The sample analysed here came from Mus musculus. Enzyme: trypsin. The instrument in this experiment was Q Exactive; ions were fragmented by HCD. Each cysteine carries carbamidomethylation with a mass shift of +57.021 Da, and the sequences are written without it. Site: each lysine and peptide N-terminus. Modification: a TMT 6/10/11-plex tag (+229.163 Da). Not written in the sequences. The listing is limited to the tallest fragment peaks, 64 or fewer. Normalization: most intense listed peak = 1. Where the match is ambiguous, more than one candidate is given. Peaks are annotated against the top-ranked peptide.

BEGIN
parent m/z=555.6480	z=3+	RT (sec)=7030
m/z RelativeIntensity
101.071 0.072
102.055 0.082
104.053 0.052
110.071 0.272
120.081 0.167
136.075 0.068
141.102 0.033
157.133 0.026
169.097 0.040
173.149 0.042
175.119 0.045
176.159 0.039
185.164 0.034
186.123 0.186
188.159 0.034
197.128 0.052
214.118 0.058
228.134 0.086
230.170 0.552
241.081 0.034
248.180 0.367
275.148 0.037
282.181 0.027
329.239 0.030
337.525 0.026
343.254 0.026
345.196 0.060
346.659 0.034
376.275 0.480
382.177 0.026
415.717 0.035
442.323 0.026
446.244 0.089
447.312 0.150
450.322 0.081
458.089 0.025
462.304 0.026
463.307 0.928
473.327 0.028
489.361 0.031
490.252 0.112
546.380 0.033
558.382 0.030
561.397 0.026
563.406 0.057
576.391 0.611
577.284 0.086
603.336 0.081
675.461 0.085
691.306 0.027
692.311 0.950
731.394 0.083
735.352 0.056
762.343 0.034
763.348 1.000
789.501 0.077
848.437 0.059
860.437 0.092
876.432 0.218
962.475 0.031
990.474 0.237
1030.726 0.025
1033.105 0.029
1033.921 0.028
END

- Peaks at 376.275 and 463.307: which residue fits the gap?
  The match is serine (S): gap 87.032, residue mass 87.032.

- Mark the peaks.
  376.28 y1 +K; 463.31 y2 +S; 576.39 y3 +L; 675.46 y4 +V; 789.50 y5 +N; 345.20 b1 +D; 446.24 b2 +T; 577.28 b3 +M; 692.31 b4 +D; 763.35 b5 +A; 876.43 b6 +I; 990.47 b7 +N; 558.38 y3-H2O; 735.35 a5; 848.44 a6; 962.48 a7; 186.12 internal NV-CO; 214.12 internal NV; 228.13 internal IN; 104.05 immonium M; 230.17 tag ion

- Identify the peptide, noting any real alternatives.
  DTMDAINVLSK
Conf.: 99%